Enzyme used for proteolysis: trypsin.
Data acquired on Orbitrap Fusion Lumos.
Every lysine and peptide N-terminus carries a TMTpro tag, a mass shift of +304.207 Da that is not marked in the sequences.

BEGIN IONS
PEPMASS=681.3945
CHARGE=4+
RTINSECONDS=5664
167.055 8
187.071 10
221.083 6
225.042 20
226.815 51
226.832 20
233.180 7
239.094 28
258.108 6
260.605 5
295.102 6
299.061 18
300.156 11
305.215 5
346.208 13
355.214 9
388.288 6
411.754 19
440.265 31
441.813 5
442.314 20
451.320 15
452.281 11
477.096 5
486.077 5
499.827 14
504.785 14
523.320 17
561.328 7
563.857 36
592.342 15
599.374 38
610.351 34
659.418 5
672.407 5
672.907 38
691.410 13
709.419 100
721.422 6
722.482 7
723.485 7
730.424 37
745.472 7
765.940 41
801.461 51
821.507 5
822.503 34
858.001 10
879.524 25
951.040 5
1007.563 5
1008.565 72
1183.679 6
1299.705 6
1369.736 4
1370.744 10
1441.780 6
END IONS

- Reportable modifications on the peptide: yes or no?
  Nope.

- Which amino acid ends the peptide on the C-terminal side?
  Lysine (K)

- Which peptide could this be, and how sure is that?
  {"FASVLGEIAADFAQDKK": "99%"}

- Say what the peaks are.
  187.071 (internal GE), 258.108 (internal AAD), 300.156 (internal LGE), 305.215 (intact tag), 442.314 (y2^2), 451.320 (y1), 452.281 (b1), 499.827 (y3^2), 523.320 (b2), 563.857 (y4^2), 592.342 (b3-18), 599.374 (y5^2), 610.351 (b3), 672.907 (y6^2), 691.410 (b4-18), 709.419 (b4), 721.422 (y7-18^2), 730.424 (y7^2), 765.940 (y8^2), 801.461 (y9^2), 822.503 (b5), 858.001 (y10^2), 879.524 (b6), 951.040 (y12^2), 1008.565 (b7)